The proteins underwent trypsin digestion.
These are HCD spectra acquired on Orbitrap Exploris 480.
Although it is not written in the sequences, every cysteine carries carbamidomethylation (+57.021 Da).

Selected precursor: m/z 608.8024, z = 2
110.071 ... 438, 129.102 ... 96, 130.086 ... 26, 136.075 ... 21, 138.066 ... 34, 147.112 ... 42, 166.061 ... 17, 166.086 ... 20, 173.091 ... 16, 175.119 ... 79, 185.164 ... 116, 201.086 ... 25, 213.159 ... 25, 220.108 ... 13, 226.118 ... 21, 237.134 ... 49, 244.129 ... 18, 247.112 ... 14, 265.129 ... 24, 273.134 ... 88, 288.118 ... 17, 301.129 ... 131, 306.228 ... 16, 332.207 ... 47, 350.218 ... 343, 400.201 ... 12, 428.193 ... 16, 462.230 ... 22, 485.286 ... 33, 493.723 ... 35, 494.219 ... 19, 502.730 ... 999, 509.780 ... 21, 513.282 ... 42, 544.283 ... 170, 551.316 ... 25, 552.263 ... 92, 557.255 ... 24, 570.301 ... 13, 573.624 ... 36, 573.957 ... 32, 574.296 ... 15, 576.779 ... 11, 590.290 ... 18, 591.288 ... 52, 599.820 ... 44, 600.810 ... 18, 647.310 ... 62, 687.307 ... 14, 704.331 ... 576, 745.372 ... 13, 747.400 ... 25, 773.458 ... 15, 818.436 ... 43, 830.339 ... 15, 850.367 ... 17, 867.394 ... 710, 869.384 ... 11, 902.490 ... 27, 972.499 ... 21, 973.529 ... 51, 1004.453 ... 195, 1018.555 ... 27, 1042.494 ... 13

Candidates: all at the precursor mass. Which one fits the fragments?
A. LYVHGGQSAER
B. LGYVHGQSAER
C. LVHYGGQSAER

Answer C: LVHYGGQSAER. Matches among the b and y ions: 9 for A, 7 for B and 14 for C.

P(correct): 99%
Fragment matches: y1 +R (175.119), y4 +SAE (462.230), y5 +Q (590.290), y6 +G (647.310), y7 +G (704.331), y8 +Y (867.394), y9 +H (1004.453), y9^2 (502.730), y10^2 +V (552.263), b2 +LV (213.159), b3 +H (350.218), b4 +Y (513.282), b5 +G (570.301), b10 (1042.494), y7-17 (687.307), y8-17 (850.367), y9-18^2 (493.723), y9-17^2 (494.219), b3-18 (332.207), a2 (185.164), a4 (485.286), internal AE-28 (173.091), internal AE (201.086), internal VH (237.134), internal HY-28 (273.134), internal SAE (288.118), internal HY (301.129), internal VHY (400.201), imm H (110.071), imm Y (136.075)